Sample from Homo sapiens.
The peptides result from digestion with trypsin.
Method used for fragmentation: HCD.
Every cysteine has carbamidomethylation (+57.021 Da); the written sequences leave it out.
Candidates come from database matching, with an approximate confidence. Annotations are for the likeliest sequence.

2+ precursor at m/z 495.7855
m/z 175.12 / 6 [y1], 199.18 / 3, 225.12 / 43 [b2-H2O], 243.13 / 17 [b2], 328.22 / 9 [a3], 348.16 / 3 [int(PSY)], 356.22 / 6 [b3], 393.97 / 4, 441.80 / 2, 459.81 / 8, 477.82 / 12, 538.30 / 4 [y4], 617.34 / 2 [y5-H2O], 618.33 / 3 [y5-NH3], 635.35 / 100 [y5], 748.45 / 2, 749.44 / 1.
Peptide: [+42.0106]-SLIPSYIR
Posterior probability: 99%
Modified residues: acetylation on the N-terminus | Molecular formula: C46H75N11O13 | Bond coverage: 4 of 7